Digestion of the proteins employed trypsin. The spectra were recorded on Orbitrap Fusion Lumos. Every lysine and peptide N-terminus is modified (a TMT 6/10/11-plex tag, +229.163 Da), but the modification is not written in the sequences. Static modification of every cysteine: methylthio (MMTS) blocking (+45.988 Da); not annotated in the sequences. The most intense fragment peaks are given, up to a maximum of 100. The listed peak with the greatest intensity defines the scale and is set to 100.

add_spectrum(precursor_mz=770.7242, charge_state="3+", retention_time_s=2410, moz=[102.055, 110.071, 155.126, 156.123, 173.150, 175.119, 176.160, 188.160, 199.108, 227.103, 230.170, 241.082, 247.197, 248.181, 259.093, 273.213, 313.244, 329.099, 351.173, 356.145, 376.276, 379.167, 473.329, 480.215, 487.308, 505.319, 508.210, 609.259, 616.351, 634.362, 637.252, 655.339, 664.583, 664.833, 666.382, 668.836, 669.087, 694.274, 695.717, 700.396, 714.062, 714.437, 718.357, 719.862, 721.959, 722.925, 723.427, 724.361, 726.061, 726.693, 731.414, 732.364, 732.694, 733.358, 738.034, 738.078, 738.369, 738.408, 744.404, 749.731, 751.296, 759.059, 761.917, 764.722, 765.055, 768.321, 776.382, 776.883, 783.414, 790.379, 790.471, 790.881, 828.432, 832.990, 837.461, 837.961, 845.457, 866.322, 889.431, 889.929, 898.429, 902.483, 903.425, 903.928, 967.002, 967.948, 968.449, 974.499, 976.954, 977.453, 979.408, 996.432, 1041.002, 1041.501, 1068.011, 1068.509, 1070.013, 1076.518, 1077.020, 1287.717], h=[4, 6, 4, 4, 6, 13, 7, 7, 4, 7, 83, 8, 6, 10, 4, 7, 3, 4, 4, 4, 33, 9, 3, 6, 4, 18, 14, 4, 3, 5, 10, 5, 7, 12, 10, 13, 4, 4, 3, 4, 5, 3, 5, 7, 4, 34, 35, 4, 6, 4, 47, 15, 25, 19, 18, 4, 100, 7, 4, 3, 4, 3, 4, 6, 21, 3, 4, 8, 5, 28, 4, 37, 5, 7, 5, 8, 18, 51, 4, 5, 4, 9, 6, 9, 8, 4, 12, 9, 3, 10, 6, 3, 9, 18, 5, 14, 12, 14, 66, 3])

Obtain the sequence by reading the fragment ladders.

The precursor appears at m/z 770.7242 with charge 3+; its neutral mass is 2309.151 Da.

From the C-terminus, the y series, with water plus one proton (19.018) as its origin:
y1 376.276: +357.258 = K(+229.16)
y2 505.319: +129.043 = E
y3 634.362: +129.043 = E
y4 731.414: +97.052 = P
y5 845.457: +114.043 = N
y6 974.499: +129.042 = E
Delta mass, final y ion to intact peptide (MH+): 1335.66 = an open gap

The b ions, taken from the N-terminus, build up from a proton (1.007):
b1 379.167: +378.160 = C(+45.99) with the terminal +229.16
b2 508.210: +129.043 = a gap consistent with E
b3 637.252: +129.042 = E
b4 694.274: +57.022 = G
b5 751.296: +57.022 = G
b6 866.322: +115.026 = D
b7 979.408: +113.086 = L/I

b 979.408 plus y 974.499 differs from the neutral mass plus two protons by 357.26 = K(+229.16)

Reading, N- to C-terminus: C(129.043 Da)EGGDLKENPEEK (unresolved stretches are given as masses). Leu and Ile weigh the same, so both are written L.

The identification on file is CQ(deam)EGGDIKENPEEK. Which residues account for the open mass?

129.043 = Q(deam) (calculated 129.043)
Whole peptide: calculated 2309.149 Da, measured 2309.151.

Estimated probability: 99%
Fragment matches: 230.170 whole tag; 866.322 b6; 731.414 y4; 790.881 b10^2 iso1; 723.427 y8^2 iso1; 722.925 y8^2; 376.276 y1; 790.379 b10^2; 765.055 prec-NH3^3; 733.358 b9^2; 505.319 y2; 845.457 y5; 508.210 b2; 668.836 b8^2; 637.252 b3; 666.382 y7^2; 974.499 y6; 379.167 b1; 903.928 b12^2 iso1; 837.961 y11^2 iso1; 480.215 a2; 979.408 b7; 903.425 b12^2; 764.722 prec-H2O^3; 828.432 y5-NH3; 634.362 y3; 837.461 y11^2; 351.173 a1; 356.145 internal PEE; 102.055 imm(E); 609.259 a3; 751.296 b5; 487.308 y2-H2O; 967.948 b13^2; 694.274 b4; 714.437 internal IKEN; 616.351 y3-H2O